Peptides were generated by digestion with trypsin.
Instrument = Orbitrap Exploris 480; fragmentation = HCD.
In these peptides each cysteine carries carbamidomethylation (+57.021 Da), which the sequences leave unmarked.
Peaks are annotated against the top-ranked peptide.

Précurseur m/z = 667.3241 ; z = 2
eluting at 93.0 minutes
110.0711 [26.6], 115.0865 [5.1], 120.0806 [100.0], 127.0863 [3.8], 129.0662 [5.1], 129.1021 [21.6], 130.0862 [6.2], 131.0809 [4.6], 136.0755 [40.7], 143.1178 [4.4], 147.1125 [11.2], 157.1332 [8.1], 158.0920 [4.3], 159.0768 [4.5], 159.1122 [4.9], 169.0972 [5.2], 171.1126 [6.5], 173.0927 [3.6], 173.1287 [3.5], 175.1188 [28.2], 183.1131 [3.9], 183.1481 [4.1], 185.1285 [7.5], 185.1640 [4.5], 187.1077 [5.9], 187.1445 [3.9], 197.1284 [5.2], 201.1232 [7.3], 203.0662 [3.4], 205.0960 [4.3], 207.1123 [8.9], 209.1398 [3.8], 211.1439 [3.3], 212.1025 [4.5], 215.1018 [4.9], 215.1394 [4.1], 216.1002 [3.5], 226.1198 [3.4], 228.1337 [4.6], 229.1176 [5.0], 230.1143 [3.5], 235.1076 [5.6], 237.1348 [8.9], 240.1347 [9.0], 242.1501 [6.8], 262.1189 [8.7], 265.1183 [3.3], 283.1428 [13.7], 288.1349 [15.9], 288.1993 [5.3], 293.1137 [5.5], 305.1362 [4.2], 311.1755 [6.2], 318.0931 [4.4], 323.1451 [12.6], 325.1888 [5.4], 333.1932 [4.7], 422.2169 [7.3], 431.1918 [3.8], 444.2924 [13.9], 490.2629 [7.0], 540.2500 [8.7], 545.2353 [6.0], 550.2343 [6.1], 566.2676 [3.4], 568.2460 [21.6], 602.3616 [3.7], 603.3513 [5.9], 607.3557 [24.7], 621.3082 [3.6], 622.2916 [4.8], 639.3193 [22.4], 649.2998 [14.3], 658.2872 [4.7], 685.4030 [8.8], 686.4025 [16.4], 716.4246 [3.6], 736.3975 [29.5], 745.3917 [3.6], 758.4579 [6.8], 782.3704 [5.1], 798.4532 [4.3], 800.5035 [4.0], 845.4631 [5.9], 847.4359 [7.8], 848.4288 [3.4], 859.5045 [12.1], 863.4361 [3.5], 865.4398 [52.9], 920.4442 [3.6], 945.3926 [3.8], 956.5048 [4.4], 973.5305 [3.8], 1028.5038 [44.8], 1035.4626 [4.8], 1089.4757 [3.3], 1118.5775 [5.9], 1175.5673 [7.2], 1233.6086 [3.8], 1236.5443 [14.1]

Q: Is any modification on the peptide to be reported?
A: Negative.

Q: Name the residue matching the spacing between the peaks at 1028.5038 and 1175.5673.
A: That is a gap of 147.0635, so it matches phenylalanine (F) (residue mass 147.0684).

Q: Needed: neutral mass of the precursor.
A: From (m/z − 1.00728) × 2 we get 1332.634 Da.

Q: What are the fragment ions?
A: y1 +R (175.1188) | y2 +I (288.1993) | y4 +GV (444.2924) | y5 +Y (607.3557) | y6 +E (736.3975) | y7 +E (865.4398) | y8 +Y (1028.5038) | y9 +F (1175.5673) | b2 +AS (159.0768) | y1-NH3 (158.0920) | y7-H2O (847.4359) | b3-H2O (288.1349) | a2 (131.0809) | internal SF-CO (207.1123) | internal SF (235.1076) | internal YE-CO (265.1183) | internal YE (293.1137) | Imm-F (120.0806) | Imm-Y (136.0755)

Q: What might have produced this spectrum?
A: ASFYEEYGVIR
Probability: 0.99

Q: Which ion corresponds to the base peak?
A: The annotation at m/z 120.0806 is Imm-F, which stands for the immonium ion of phenylalanine.

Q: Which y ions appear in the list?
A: y1, y2, y4, y5, y6, y7, y8 and y9.

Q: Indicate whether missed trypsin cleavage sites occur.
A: Zero.